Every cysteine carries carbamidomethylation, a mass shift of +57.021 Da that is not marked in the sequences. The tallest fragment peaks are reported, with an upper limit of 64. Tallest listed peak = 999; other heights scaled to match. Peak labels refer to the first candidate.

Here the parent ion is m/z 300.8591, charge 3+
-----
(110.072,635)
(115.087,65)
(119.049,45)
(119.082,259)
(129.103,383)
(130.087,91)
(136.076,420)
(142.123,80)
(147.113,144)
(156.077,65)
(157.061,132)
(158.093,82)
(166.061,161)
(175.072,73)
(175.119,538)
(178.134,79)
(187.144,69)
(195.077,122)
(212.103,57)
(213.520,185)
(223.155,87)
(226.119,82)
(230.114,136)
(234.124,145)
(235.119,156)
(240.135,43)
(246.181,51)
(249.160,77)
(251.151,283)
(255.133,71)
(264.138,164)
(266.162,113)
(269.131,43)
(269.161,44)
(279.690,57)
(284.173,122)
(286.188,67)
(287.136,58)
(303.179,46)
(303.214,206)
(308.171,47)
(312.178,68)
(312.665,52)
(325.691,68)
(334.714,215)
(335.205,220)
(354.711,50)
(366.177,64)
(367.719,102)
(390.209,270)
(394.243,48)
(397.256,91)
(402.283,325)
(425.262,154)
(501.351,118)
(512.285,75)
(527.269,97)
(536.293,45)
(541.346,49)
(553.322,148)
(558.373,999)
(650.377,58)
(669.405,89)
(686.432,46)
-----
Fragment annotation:
- y1+, 175.119
- y2+, 303.214
- y3+, 402.283
- y4+, 501.351
- y5+, 558.373
- y5++, 279.690
- y6+, 686.432
- y7++, 394.243
- y1-NH3+, 158.093
- y2-NH3+, 286.188
- y5-NH3+, 541.346
- y6-NH3+, 669.405
- y6-NH3++, 335.205
- a2+, 187.144
- int TQG, 287.136
Matches:
- LTQGVVKR, 99%
Molecular formula: C39H73N13O11
Mass error: +0.2 ppm
Matched intensity: 32%
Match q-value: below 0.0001
Order not shown by the fragments: none

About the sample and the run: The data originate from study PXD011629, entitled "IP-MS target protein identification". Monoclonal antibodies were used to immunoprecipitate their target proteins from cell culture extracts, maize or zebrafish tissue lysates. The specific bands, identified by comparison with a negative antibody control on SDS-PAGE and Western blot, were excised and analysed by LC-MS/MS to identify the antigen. Sample conditions: material: SDS-PAGE gel band of immunoprecipitate; treatment: immunoprecipitation with monoclonal antibody; extract: antibody pull-down, in-gel digest. Proteolytic enzyme: trypsin. These are HCD spectra.